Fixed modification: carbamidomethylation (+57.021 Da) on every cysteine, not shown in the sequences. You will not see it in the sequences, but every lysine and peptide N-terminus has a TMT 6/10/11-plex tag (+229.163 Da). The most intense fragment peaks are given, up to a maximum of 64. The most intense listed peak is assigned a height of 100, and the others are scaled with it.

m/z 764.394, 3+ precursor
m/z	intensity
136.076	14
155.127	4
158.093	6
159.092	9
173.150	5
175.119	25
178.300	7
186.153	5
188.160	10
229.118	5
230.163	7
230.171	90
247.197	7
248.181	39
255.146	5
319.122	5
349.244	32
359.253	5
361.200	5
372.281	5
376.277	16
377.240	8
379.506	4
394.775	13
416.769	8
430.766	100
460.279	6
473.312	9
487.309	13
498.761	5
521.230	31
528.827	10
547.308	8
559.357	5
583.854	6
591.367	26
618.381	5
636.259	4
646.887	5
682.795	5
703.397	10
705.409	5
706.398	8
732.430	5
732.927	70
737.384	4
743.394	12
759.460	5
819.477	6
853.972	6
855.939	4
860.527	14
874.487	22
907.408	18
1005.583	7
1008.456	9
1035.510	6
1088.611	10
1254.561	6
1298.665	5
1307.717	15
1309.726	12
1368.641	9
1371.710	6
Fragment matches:
| m/z | ion |
|---|---|
| 175.119 | y1 |
| 361.200 | y2 |
| 521.230 | y3 |
| 636.259 | y4 |
| 907.408 | y7 |
| 1008.456 | y8 |
| 860.527 | b4 |
| 430.766 | b4^2 |
| 487.309 | b5^2 |
| 158.093 | y1-NH3 |
| 1254.561 | y10-CH4SO |
| 136.076 | Imm-Y |
| 159.092 | Imm-W |
| 230.171 | cleaved tag |
Leading candidate: KGTDIM[+15.9949]YTGTLDCWR
Posterior probability: 99%
Formula: C94[13C]8H161N23[15N]2O30S2
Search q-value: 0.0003
Order not shown by the fragments: K1-D4, M6-Y7, G9-L11

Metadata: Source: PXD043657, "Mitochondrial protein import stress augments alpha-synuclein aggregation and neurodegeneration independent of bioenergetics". The sample material stems from Mus musculus. The protease used was trypsin. Instrument for these spectra: Orbitrap Fusion Lumos.